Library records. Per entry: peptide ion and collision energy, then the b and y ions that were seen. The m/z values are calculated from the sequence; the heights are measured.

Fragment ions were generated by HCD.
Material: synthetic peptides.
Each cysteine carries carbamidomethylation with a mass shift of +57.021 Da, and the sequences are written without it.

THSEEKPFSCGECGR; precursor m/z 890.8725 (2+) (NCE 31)
175.119   2% "y1+"
232.140   2% "y2+"
239.114   52% "b2+"
326.146   13% "b3+"
392.171   8% "y3+"
455.188   11% "b4+"
535.213   1% "y9++"
578.235   5% "y5+"
584.231   25% "b5+"
599.261   2% "y10++"
663.782   1% "y11++"
712.326   21% "b6+"
738.266   4% "y6+"
771.819   21% "y13++"
825.298   7% "y7+"
840.349   12% "y14++"
956.447   2% "b8+"
972.366   4% "y8+"
1043.479   2% "b9+"
1069.419   100% "y9+"
1197.514   17% "y10+"
1326.557   11% "y11+"
1389.574   2% "b12+"
1455.599   6% "y12+"
1542.631   21% "y13+"

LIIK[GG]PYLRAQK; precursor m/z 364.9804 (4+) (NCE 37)
147.113   27% "y1+"
227.175   30% "b2+"
275.171   3% "y2+"
308.200   3% "y5++"
346.208   5% "y3+"
389.732   8% "y6++"
438.259   49% "y7++"
502.310   15% "y4+"
559.327   5% "y8++"
615.394   58% "y5+"
778.457   92% "y6+"
875.510   100% "y7+"

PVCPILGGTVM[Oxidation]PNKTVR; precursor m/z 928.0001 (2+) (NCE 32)
175.119   21% "y1+"
197.128   48% "b2+"
357.159   100% "b3+"
375.235   5% "y3+"
454.212   11% "b4+"
503.330   4% "y4+"
567.296   29% "b5+"
644.856   8% "y12++"
680.380   12% "b6+"
701.398   4% "y13++"
714.426   29% "y6+"
737.401   5% "b7+"
749.924   36% "y14++"
829.939   37% "y15++"
861.461   9% "y7+"
960.530   8% "y8+"
994.539   3% "b10+"
1061.577   4% "y9+"
1118.599   19% "y10+"
1175.620   63% "y11+"
1288.704   32% "y12+"
1401.788   9% "y13+"
1498.841   49% "y14+"
1658.872   4% "y15+"

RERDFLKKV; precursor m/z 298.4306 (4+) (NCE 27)
118.086   1% "y1+"
221.630   4% "b3++"
246.181   9% "y2+"
279.143   100% "b4++"
286.151   1% "b2+"
317.718   3% "y5++"
352.677   26% "b5++"
358.545   8% "b8+++"
374.276   6% "y3+"
409.219   6% "b6++"
473.267   15% "b7++"

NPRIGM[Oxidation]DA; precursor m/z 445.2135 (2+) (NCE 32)
205.082   100% "y2+"
269.658   9% "b5++"
352.117   19% "y3+"
368.204   77% "b3+"
388.192   33% "y7++"
400.690   11% "b7++"
409.139   9% "y4+"
481.288   23% "b4+"
522.223   14% "y5+"
538.310   70% "b5+"
678.324   30% "y6+"
685.345   40% "b6+"
775.377   48% "y7+"
800.372   38% "b7+"

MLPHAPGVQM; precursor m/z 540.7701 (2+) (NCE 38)
150.058   100% "y1+"
245.132   37% "b2+"
278.117   29% "y2+"
479.243   33% "b4+"
531.260   45% "y5+"
550.281   90% "b5+"
602.297   14% "y6+"
704.355   41% "b7+"
739.356   4% "y7+"
803.423   24% "b8+"
836.408   12% "y8+"
931.482   4% "b9+"

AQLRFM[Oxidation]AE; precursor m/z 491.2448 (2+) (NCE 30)
148.060   38% "y1+"
200.103   67% "b2+"
219.098   39% "y2+"
313.187   3% "b3+"
366.133   5% "y3+"
382.200   23% "b6++"
417.718   6% "b7++"
455.726   3% "y7++"
469.288   16% "b4+"
513.201   2% "y4+"
616.357   11% "b5+"
669.302   26% "y5+"
763.392   37% "b6+"
782.387   100% "y6+"
834.429   20% "b7+"
910.445   4% "y7+"

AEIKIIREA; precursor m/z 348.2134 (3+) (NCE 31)
201.087   13% "b2+"
365.235   8% "y6++"
375.199   19% "y3+"
421.777   1% "y7++"
442.266   2% "b4+"
477.293   4% "b8++"
488.283   66% "y4+"
601.367   100% "y5+"
729.462   38% "y6+"

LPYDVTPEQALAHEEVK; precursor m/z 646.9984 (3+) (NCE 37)
147.113   76% "y1+"
211.144   55% "b2+"
246.181   85% "y2+"
321.166   21% "y5++"
356.685   14% "y6++"
374.207   11% "b3+"
375.224   24% "y3+"
413.227   11% "y7++"
448.745   6% "y8++"
489.234   44% "b4+"
504.266   83% "y4+"
512.775   5% "y9++"
588.303   26% "b5+"
625.822   78% "y11++"
641.325   98% "y5+"
676.346   24% "y12++"
689.350   47% "b6+"
712.362   100% "y6+"
725.880   2% "y13++"
783.394   4% "y14++"
786.403   1% "b7+"
825.446   56% "y7+"
864.926   2% "y15++"
896.484   54% "y8+"
915.446   13% "b8+"
1024.542   18% "y9+"
1043.504   4% "b9+"
1114.542   4% "b10+"
1153.585   15% "y10+"
1250.638   61% "y11+"
1351.685   8% "y12+"
1450.754   2% "y13+"
1565.781   1% "y14+"

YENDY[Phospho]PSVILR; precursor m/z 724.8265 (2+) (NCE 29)
175.119   9% "y1+"
288.203   12% "y2+"
293.113   27% "b2+"
342.724   2% "y6++"
401.287   22% "y3+"
407.156   6% "b3+"
500.355   4% "y4+"
521.752   4% "y8++"
522.183   8% "b4+"
578.774   20% "y9++"
587.388   6% "y5+"
643.295   3% "y10++"
684.440   100% "y6+"
765.213   5% "b5+"
927.470   30% "y7+"
1042.497   25% "y8+"
1156.540   37% "y9+"
1285.582   3% "y10+"

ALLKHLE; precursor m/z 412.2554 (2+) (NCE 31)
148.060   22% "y1+"
185.128   37% "b2+"
261.145   19% "y2+"
282.187   6% "b5++"
298.213   4% "b3+"
320.195   18% "y5++"
338.729   2% "b6++"
376.737   25% "y6++"
398.203   100% "y3+"
426.307   4% "b4+"
526.298   45% "y4+"
563.366   13% "b5+"
639.382   74% "y5+"
676.450   4% "b6+"
752.466   7% "y6+"

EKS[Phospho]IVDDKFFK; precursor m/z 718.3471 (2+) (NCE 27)
147.113   30% "y1+"
258.145   43% "b2+"
294.181   31% "y2+"
441.250   27% "y3+"
569.345   38% "y4+"
645.294   17% "b10++"
684.372   43% "y5+"
799.398   67% "y6+"
898.467   100% "y7+"
1011.551   52% "y8+"
1178.549   48% "y9+"
1289.581   13% "b10+"

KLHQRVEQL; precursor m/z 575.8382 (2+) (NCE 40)
132.102   7% "y1+"
242.186   7% "b2+"
260.160   5% "y2+"
332.206   5% "b5++"
379.245   6% "b3+"
446.262   13% "b7++"
455.249   47% "y7++"
488.271   2% "y4+"
510.291   6% "b8++"
511.791   3% "y8++"
644.373   20% "y5+"
663.405   8% "b5+"
762.473   2% "b6+"
772.431   69% "y6+"
891.516   17% "b7+"
909.490   100% "y7+"
1019.574   2% "b8+"
1022.574   38% "y8+"